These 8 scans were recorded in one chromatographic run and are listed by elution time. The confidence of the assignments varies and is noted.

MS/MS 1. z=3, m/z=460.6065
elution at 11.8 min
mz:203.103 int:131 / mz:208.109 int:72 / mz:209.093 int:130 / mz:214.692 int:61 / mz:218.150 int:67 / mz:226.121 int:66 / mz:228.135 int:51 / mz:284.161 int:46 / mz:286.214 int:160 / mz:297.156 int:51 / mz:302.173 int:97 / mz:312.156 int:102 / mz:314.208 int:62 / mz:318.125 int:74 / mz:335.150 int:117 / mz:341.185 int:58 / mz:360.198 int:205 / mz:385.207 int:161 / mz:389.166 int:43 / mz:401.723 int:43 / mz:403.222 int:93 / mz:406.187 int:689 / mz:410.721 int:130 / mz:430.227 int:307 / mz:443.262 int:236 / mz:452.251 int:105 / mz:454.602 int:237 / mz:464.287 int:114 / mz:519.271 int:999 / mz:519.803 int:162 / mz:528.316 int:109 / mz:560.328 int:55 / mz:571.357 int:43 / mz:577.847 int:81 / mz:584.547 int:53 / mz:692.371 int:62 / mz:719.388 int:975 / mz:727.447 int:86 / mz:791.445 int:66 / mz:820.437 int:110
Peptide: QPVQK(+72.02)GVKPQAK
Posterior probability: 75%
Lower-ranked matches: something unlisted (prob. 25%)
Interpreted peaks:
218.150  y(2)
443.262  y(4)
571.357  y(5)
727.447  y(7)
464.287  y(8)²⁺
528.316  y(9)²⁺
577.847  y(10)²⁺
226.121  b(2)
519.803  y(9)-NH3²⁺
208.109  b(2)-H2O
209.093  b(2)-NH3
692.371  b(6)-H2O
791.445  b(7)-H2O
454.602  precursor-H2O³⁺
297.156  internal PQA

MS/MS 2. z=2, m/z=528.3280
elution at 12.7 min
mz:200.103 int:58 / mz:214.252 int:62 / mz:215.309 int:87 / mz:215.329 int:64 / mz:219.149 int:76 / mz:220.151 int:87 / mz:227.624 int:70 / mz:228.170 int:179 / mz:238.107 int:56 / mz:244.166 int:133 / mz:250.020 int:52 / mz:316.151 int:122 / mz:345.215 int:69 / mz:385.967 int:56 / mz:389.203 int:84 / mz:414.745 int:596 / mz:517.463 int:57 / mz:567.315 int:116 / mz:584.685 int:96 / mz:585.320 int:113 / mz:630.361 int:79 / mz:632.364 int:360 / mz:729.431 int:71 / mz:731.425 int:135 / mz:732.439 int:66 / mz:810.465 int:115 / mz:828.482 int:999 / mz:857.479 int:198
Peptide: KVPVSK(+72.02)TPK
Posterior probability: 90%
Interpreted peaks:
244.166  y(2)
345.215  y(3)
632.364  y(5)
731.425  y(6)
828.482  y(7)
414.745  y(7)²⁺
228.170  b(2)
810.465  y(7)-H2O
389.203  internal SK(+72.02)T

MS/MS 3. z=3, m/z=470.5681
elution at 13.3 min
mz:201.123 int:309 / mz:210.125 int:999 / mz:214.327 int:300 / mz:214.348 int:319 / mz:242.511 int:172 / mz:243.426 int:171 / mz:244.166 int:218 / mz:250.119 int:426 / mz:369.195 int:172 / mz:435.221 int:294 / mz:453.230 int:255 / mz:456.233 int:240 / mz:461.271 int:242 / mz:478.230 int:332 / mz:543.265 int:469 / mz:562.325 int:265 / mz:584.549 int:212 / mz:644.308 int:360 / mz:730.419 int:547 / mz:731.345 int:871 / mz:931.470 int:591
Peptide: SLNYK(+72.02)STSSGHR picked at isotope +1
Posterior probability: 90%
Interpreted peaks:
369.195  y(3)
456.233  y(4)
543.265  y(5)
644.308  y(6)
731.345  y(7)
931.470  y(8)
201.123  b(2)
478.230  b(4)

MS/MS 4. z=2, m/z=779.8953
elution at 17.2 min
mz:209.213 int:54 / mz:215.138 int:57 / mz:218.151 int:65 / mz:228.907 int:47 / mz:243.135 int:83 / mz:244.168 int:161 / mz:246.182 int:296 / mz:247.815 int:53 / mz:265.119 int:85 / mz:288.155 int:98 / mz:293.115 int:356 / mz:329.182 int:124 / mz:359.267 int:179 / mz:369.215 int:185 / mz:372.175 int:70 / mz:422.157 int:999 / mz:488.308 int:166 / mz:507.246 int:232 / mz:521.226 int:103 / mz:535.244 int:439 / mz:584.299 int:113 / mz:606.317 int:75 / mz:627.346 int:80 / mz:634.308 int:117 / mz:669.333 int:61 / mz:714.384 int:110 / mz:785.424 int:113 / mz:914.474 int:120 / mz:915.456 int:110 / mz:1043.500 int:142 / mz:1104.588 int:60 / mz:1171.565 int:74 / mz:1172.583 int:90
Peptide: VSK(+72.02)QEEASGGPTAPK picked at isotope +1
Posterior probability: 90%
Interpreted peaks:
244.168  y(2)
627.346  y(7)
714.384  y(8)
785.424  y(9)
914.474  y(10)
1043.500  y(11)
1171.565  y(12)
369.215  b(3)-H2O

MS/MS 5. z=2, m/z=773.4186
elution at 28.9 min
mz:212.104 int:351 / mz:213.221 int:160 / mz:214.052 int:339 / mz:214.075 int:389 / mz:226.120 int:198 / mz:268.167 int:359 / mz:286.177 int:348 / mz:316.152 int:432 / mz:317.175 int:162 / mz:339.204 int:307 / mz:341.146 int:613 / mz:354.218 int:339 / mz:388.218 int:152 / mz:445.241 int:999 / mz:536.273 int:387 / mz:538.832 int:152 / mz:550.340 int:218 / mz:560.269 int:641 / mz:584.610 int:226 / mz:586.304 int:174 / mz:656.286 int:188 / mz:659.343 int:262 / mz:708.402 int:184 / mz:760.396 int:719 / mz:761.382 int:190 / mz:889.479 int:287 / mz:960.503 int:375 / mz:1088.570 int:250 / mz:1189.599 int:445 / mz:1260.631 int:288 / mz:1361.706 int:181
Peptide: AITATQK(+72.02)TVDGPSGK
Posterior probability: 90%
Interpreted peaks:
388.218  y(4)
445.241  y(5)
560.269  y(6)
659.343  y(7)
760.396  y(8)
960.503  y(9)
1088.570  y(10)
1189.599  y(11)
1260.631  y(12)
1361.706  y(13)
286.177  b(3)
536.273  y(10)-NH3²⁺
586.304  y(11)-H2O²⁺
268.167  b(3)-H2O
339.204  b(4)-H2O
316.152  internal TVD

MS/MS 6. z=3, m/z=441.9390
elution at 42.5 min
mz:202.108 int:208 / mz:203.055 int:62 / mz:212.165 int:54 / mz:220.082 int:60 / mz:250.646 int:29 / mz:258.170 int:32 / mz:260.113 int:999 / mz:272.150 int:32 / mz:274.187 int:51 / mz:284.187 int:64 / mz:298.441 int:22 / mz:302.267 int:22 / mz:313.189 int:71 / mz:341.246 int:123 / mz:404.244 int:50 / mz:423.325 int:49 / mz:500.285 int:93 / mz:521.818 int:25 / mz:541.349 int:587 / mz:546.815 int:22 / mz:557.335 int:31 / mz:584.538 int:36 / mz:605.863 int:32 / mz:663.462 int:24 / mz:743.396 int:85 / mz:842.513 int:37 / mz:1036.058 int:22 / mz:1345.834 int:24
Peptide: LPAK(+72.02)TLKPEVR
Posterior probability: 40%
Lower-ranked matches: something unlisted (prob. 60%)
Interpreted peaks:
274.187  y(2)
500.285  y(4)
250.646  y(4)²⁺
842.513  y(7)
521.818  y(8)²⁺
557.335  y(9)²⁺
605.863  y(10)²⁺
404.244  y(10)³⁺

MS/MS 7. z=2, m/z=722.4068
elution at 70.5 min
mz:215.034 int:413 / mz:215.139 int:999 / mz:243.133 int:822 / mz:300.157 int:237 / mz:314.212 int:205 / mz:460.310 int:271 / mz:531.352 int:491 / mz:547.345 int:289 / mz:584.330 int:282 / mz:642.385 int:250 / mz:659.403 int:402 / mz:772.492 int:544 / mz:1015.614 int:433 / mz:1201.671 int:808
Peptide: IEGEGSVLQAK(+72.02)LK
Posterior probability: 90%
Interpreted peaks:
460.310  y(3)
531.352  y(4)
659.403  y(5)
772.492  y(6)
1015.614  y(9)
1201.671  y(11)
243.133  b(2)
300.157  b(3)
642.385  y(5)-NH3
215.139  a(2)

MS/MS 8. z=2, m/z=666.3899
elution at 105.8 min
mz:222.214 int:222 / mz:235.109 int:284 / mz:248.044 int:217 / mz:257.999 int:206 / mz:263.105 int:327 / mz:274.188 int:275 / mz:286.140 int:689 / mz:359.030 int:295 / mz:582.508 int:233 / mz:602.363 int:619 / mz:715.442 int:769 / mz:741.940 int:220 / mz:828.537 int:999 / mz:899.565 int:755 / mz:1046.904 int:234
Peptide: GLDFALLQK(+72.02)VR
Posterior probability: 90%
Interpreted peaks:
274.188  y(2)
602.363  y(4)
715.442  y(5)
828.537  y(6)
899.565  y(7)
286.140  b(3)
235.109  internal DF-CO
263.105  internal DF

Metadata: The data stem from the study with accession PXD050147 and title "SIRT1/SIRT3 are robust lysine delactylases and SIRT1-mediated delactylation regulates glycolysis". This one is from Homo sapiens. Protease for the digest: trypsin. How were the spectra acquired? On Q Exactive HF, using HCD.